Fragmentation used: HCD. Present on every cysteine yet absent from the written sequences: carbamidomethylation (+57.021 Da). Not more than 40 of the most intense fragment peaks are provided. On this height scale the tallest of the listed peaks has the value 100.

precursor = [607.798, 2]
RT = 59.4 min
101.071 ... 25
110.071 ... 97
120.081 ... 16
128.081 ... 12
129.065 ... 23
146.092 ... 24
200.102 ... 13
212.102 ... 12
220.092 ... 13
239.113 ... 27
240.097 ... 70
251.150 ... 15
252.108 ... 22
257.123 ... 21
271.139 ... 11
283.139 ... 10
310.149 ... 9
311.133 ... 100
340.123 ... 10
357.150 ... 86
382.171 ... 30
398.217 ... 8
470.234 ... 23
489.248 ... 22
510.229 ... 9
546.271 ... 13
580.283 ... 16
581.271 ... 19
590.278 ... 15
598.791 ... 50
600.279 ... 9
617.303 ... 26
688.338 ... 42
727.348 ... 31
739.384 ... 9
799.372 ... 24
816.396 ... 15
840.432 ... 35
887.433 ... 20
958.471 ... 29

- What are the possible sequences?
  QQAAQAFIHNS
How sure: secure, 99%

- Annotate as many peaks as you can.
  311.133: b3-NH3 | 110.071: H immonium | 357.150: y3 | 240.097: b2-NH3 | 598.791: prec-H2O 2+ | 688.338: y6 | 840.432: b8-H2O | 727.348: b7-H2O | 382.171: b4-NH3 | 958.471: y9 | 239.113: b2-H2O | 617.303: y5 | 101.071: a1 | 799.372: y7-NH3 | 470.234: y4 | 252.108: HN internal | 489.248: b9-H2O 2+ | 257.123: b2 | 887.433: y8 | 581.271: b6-NH3 | 120.081: F immonium | 580.283: b6-H2O | 816.396: y7 | 251.150: IH internal | 546.271: b10-H2O 2+ | 200.102: QA internal | 220.092: y2 | 271.139: QAA internal | 340.123: y3-NH3 | 510.229: b5-NH3 | 310.149: b3-H2O | 600.279: y5-NH3 | 398.217: FIH internal

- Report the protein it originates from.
  U3 small nucleolar RNA-associated protein NOL7 (NOL7, Q9UMY1), residues 187 to 197.

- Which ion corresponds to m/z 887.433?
  mz=887.433; ion=y8; description=the last 8 residues (AQAFIHNS), charge 1+